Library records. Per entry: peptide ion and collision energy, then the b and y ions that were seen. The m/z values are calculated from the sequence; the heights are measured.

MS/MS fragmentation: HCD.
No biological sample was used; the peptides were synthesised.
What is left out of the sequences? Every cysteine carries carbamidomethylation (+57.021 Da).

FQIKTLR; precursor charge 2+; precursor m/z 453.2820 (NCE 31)
<peaks>
175.12 [110] [y1]
259.18 [20] [y4^2]
276.13 [500] [b2]
288.20 [40] [y2]
315.72 [30] [y5^2]
379.75 [50] [y6^2]
389.25 [210] [y3]
517.35 [529] [y4]
630.43 [999] [y5]
758.49 [100] [y6]
</peaks>

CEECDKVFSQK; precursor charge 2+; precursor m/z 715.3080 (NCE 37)
<peaks>
147.11 [460] [y1]
275.17 [190] [y2]
290.08 [999] [b2]
362.20 [549] [y3]
419.12 [639] [b3]
506.25 [60] [y8^2]
509.27 [639] [y4]
570.77 [40] [y9^2]
579.15 [110] [b4]
608.34 [320] [y5]
694.18 [210] [b5]
736.44 [250] [y6]
822.28 [120] [b6]
851.46 [210] [y7]
921.34 [260] [b7]
1011.49 [280] [y8]
1068.41 [40] [b8]
1140.54 [250] [y9]
</peaks>

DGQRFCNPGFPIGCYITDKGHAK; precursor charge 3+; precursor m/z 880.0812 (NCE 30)
<peaks>
147.11 [300] [y1]
218.15 [166] [y2]
412.23 [200] [y4]
439.68 [133] [b7^2]
516.72 [599] [b9^2]
540.33 [333] [y5]
590.25 [466] [b10^2]
596.79 [67] [y10^2]
625.30 [266] [y11^2]
638.78 [166] [b11^2]
655.35 [133] [y6]
681.85 [67] [y12^2]
730.37 [999] [y13^2]
756.40 [333] [y7]
764.31 [100] [b6]
803.91 [133] [y14^2]
869.48 [233] [y8]
878.36 [633] [b7]
880.94 [133] [y16^2]
1032.43 [566] [b9]
1179.50 [966] [b10]
1249.60 [400] [y11]
1362.68 [67] [y12]
1459.74 [166] [y13]
</peaks>

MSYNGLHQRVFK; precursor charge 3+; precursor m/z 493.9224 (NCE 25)
<peaks>
147.11 [10] [y1]
219.08 [60] [b2]
294.18 [10] [y2]
407.74 [10] [y6^2]
492.79 [50] [y8^2]
549.81 [80] [y9^2]
593.79 [10] [b10^2]
631.34 [400] [y10^2]
674.86 [999] [y11^2]
677.41 [20] [y5]
814.47 [20] [y6]
</peaks>

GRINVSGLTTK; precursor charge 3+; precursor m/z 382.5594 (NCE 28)
<peaks>
147.11 [130] [y1]
175.11 [20] [y3^2]
214.13 [80] [b2]
221.13 [20] [b4^2]
248.16 [390] [y2]
270.67 [20] [b5^2]
303.68 [30] [y6^2]
314.18 [40] [b6^2]
327.21 [60] [b3]
349.21 [300] [y3]
441.26 [999] [b4]
462.29 [90] [y4]
519.31 [609] [y5]
540.33 [340] [b5]
606.35 [549] [y6]
627.36 [20] [b6]
684.38 [80] [b7]
705.41 [10] [y7]
</peaks>

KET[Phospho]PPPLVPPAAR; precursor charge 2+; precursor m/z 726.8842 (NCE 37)
<peaks>
175.12 [160] [y1]
258.14 [100] [b2]
410.76 [70] [y8^2]
414.25 [40] [y4]
439.16 [80] [b3]
459.28 [480] [y9^2]
507.81 [280] [y10^2]
511.30 [669] [y5]
610.37 [120] [y6]
723.45 [60] [y7]
820.50 [649] [y8]
917.56 [659] [y9]
942.47 [30] [b8]
1014.61 [999] [y10]
</peaks>

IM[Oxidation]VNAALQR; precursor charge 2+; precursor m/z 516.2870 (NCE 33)
<peaks>
175.12 [80] [y1]
261.13 [310] [b2]
303.18 [40] [y2]
360.20 [50] [b3]
416.26 [70] [y3]
459.74 [50] [y8^2]
487.30 [140] [y4]
545.28 [10] [b5]
558.34 [150] [y5]
672.38 [500] [y6]
771.45 [999] [y7]
918.48 [100] [y8]
</peaks>

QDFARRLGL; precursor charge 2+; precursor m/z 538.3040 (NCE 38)
<peaks>
132.10 [120] [y1]
189.12 [150] [y2]
244.09 [120] [b2]
302.21 [30] [y3]
343.23 [30] [y6^2]
387.70 [100] [b6^2]
391.16 [50] [b3]
416.76 [999] [y7^2]
458.31 [110] [y4]
472.76 [250] [b8^2]
474.27 [60] [y8^2]
618.30 [40] [b5]
832.52 [20] [y7]
</peaks>

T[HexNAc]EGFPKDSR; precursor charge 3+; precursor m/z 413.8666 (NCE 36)
<peaks>
175.12 [100] [y1]
262.15 [999] [y2]
301.67 [370] [y5^2]
375.20 [50] [y6^2]
377.18 [100] [y3]
403.71 [60] [y7^2]
468.23 [40] [y8^2]
505.27 [120] [y4]
602.33 [919] [y5]
749.39 [50] [y6]
806.42 [460] [y7]
935.46 [40] [y8]
</peaks>

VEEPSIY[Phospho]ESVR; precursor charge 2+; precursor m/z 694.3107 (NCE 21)
<peaks>
175.12 [20] [y1]
229.12 [310] [b2]
358.16 [320] [b3]
361.22 [20] [y3]
455.21 [10] [b4]
467.21 [40] [y7^2]
490.26 [30] [y4]
515.73 [999] [y8^2]
542.25 [10] [b5]
580.26 [370] [y9^2]
644.78 [60] [y10^2]
655.33 [40] [b6]
733.29 [170] [y5]
846.38 [30] [y6]
933.41 [60] [y7]
1030.46 [579] [y8]
1159.50 [100] [y9]
</peaks>

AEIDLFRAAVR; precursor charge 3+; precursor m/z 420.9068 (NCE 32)
<peaks>
175.12 [190] [y1]
201.09 [200] [b2]
286.68 [30] [y5^2]
345.22 [20] [y3]
360.22 [80] [y6^2]
416.26 [100] [y4]
416.76 [699] [y7^2]
474.27 [519] [y8^2]
530.82 [999] [y9^2]
595.34 [390] [y10^2]
916.49 [10] [b8]
</peaks>

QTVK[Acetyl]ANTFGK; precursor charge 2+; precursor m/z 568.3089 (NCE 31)
<peaks>
147.11 [350] [y1]
204.13 [370] [y2]
230.11 [90] [b2]
329.18 [130] [b3]
351.20 [210] [y3]
404.22 [230] [y7^2]
452.25 [150] [y4]
453.76 [120] [y8^2]
566.29 [280] [y5]
637.33 [999] [y6]
807.44 [619] [y7]
906.50 [380] [y8]
989.51 [30] [b9]
1007.55 [80] [y9]
</peaks>